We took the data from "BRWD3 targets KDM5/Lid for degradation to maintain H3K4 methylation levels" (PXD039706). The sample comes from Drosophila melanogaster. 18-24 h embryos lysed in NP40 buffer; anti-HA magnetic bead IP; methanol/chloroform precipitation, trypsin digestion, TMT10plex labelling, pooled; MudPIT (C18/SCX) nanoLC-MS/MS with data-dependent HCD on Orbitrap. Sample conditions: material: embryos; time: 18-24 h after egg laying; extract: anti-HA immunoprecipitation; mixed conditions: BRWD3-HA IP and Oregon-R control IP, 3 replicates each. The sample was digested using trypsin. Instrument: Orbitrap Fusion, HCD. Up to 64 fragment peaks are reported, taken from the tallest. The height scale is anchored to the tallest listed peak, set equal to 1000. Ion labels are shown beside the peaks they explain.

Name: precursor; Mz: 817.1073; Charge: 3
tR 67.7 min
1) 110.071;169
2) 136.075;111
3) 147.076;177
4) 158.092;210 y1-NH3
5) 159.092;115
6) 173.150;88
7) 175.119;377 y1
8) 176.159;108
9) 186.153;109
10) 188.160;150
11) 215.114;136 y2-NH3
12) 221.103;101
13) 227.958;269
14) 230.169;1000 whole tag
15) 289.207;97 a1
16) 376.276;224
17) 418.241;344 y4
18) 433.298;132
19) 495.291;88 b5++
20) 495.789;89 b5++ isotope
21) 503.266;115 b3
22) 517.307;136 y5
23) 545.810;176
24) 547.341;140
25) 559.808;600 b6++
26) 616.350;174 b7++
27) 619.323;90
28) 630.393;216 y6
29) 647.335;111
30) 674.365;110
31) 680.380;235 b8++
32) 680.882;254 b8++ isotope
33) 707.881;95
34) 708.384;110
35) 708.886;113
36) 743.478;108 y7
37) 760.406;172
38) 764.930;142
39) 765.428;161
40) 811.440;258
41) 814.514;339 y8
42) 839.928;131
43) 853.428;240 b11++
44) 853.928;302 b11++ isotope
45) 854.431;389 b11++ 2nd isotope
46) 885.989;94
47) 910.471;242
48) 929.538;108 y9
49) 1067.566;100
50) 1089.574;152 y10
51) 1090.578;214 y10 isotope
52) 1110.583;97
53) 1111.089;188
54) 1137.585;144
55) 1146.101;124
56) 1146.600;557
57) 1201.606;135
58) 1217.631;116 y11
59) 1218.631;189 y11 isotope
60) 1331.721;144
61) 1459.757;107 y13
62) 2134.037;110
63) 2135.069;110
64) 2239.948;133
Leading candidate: [TMT6plex]-SGEK[TMT6plex]EEIQC[Carbamidomethyl]DALLVSVGR at M+1
ID confidence: probable
Modifications: a TMT 6/10/11-plex tag on the N-terminus, a TMT 6/10/11-plex tag on K4 and carbamidomethylation on C9 | Formula: C98[13C]8H180N26[15N]2O35S | Monoisotopic mass: 2447.3096 Da | Intensity explained: 52% | Protein match: Dihydrolipoyl dehydrogenase (Dld, Q9VVL7) | Residues: 293-310 | Organism: Drosophila melanogaster | Order not fixed by the main ion series: S1-E3, K4-E5, S15-G17